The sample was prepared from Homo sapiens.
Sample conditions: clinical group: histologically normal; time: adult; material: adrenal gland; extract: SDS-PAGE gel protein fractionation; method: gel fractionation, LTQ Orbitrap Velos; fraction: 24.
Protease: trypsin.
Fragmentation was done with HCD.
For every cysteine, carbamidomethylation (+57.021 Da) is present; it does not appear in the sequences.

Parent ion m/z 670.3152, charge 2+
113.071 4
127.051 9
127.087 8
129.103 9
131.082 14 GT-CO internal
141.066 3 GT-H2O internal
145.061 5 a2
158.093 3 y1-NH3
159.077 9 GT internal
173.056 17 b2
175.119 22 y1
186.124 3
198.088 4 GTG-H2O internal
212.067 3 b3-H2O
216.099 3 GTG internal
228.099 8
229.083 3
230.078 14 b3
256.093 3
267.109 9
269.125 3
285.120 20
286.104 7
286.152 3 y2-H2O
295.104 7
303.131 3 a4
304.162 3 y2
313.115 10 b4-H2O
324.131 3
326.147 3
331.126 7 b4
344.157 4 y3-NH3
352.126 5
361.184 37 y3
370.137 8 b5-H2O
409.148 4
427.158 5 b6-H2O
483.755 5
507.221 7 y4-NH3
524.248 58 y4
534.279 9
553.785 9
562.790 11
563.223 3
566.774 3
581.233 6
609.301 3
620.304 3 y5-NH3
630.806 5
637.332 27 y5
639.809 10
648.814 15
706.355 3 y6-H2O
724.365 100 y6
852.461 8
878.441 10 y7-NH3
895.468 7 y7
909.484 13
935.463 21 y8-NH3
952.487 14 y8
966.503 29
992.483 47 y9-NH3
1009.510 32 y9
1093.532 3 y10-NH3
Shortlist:
#1 GDGTGGK[Carbamyl]SIYGER | near certain
Modified residues: carbamylation on K7; Elemental formula: C54H86N18O22; Error: -0.4 ppm; Cleavages seen: 11 of 12; Taxon: Homo sapiens; Stretches of unproven order: G1-D2